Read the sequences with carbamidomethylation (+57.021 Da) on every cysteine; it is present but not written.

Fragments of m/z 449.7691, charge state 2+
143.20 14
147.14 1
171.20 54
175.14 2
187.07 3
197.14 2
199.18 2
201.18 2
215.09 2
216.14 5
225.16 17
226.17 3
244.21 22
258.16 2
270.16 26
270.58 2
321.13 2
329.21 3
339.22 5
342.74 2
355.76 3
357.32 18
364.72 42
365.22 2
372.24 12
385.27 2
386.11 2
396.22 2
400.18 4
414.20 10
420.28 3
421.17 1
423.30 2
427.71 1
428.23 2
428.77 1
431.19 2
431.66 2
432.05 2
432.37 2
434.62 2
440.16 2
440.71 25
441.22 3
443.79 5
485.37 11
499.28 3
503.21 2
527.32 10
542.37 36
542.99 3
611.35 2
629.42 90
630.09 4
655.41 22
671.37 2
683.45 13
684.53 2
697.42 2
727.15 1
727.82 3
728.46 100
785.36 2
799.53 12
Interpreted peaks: 244.21: y2 +PK | 372.24: y3 +Q | 485.37: y4 +L | 542.37: y5 +G | 629.42: y6 +S | 728.46: y7 +V | 364.72: y7²⁺ | 799.53: y8 +A | 400.18: y8²⁺ | 171.20: b2 +VA | 270.16: b3 +V | 357.32: b4 +S | 414.20: b5 +G | 527.32: b6 +L | 655.41: b7 +Q | 339.22: b4-H2O | 396.22: b5-H2O | 143.20: a2 | 329.21: a4 | 440.71: precursor-H2O²⁺
Sequence: VAVSGLQPK [near certain]
PTMs: none
Precursor error: -5.2 ppm
Protein: Rubredoxin-like domain-containing protein (AB1Y20_018277, A0AB34JP58)
Location: 60-68
Observed mass: 897.524 Da
Residues the ladder does not order: P8-K9

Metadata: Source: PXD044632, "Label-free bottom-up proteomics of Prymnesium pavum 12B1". Sample source (organism): Prymnesium parvum. Recorded for this sample: strain: 12B1; material: lyophilized cell pellet; extract: tryptic peptides (urea/SDS lysate). Protein cleavage by trypsin. Fragmentation was carried out by CID, with Orbitrap Fusion as the instrument. Fragment tolerance: 0.5 m/z.